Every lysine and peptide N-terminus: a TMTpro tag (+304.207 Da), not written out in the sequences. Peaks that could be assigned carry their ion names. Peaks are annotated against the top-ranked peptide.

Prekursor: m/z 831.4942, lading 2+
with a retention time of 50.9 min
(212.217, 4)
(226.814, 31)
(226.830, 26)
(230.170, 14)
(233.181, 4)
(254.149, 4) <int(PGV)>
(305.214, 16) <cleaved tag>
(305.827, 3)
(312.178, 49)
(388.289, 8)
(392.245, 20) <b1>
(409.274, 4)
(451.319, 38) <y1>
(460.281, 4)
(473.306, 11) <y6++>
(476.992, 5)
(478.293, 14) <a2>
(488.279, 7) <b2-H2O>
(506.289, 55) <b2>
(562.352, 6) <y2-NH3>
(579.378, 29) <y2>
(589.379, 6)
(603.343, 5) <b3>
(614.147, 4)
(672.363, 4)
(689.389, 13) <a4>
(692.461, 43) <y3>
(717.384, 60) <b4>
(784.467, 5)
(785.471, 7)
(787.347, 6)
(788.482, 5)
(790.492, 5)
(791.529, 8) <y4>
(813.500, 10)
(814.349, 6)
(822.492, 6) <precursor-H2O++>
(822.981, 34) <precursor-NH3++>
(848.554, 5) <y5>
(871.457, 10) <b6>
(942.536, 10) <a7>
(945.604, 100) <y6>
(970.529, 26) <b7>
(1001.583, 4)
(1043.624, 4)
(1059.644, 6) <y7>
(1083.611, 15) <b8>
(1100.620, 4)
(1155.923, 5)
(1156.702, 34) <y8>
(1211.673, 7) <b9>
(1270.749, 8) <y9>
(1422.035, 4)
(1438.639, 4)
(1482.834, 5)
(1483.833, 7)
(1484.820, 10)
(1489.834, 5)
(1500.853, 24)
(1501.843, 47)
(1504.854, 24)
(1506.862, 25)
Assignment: SNPNPGVLQK
Confidence in the match: 99%
Not ruled out: none close
Formula: C61[13C]14H126N16[15N]4O21 | Calculated monoisotopic mass: 1660.9757 Da | Precursor mass error: -1.1 ppm | Explained intensity: 61% | Bond coverage: 9 of 9 | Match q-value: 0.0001 | Source protein: Diaminopimelate decarboxylase (lysA, Q6MM66) | Protein positions: 58-67 | Protein's organism: Bdellovibrio bacteriovorus | Neutral mass: 1660.974 Da

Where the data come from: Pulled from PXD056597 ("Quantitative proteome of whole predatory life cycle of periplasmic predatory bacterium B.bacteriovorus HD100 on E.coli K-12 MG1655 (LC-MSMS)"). Organism: Bdellovibrio bacteriovorus HD100. Experimental condition: strain: HD100 and K-12 MG1655; material: cell pellet; genotype: wild type; medium: Ca/HEPES buffer. Digestion was done with trypsin. Measured on Orbitrap Fusion Lumos.